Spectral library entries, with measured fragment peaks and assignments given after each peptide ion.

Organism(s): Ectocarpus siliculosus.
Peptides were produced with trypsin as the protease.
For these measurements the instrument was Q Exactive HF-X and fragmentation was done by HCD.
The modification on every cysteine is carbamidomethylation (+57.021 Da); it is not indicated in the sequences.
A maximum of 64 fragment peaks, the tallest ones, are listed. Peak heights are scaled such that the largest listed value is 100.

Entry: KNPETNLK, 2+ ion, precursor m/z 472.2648
70.030;2.8
70.066;9.8 [imm. P]
72.082;6.8
84.045;5.0 [imm. E-H2O]
84.082;48.6 [imm. K-NH3]
86.097;19.3 [imm. L/I]
87.056;19.3 [imm. N]
88.040;8.6
98.024;2.6
101.108;6.4 [a1]
102.056;12.7 [imm. E]
104.053;2.9
110.072;5.6
112.088;3.1
120.081;9.7
129.103;100.0 [y1-H2O]
130.087;7.9 [y1-NH3]
133.044;3.1
136.076;3.8
147.113;14.5 [y1]
158.093;3.6
159.077;3.2
175.120;17.7
183.056;3.7
184.073;8.0
184.109;3.5
195.041;3.5
198.124;6.2
208.109;7.9
209.093;10.5
212.068;4.7
226.119;16.5 [b2-NH3]
227.067;3.0
227.177;3.1
229.094;4.0
243.146;11.1 [b2]
246.182;3.6
260.197;2.9 [y2]
306.160;6.5
342.101;3.4
351.197;6.4 [y6^2]
370.092;4.4
374.242;3.0 [y3]
442.194;4.8 [int(NPET)]
463.753;7.3 [precursor-NH3^2]
466.191;12.6
475.289;6.8 [y4]
518.272;3.6
519.227;5.5
527.285;3.9
555.278;6.1 [int(PETNL)]
556.258;2.7
573.308;3.7
581.219;12.7
584.253;3.6
592.765;8.9
604.330;2.6 [y5]
641.275;3.0
649.787;4.8
692.252;3.8
700.316;3.4
701.385;39.7 [y6]
710.261;5.4
815.430;6.7 [y7]
Confidence: 99%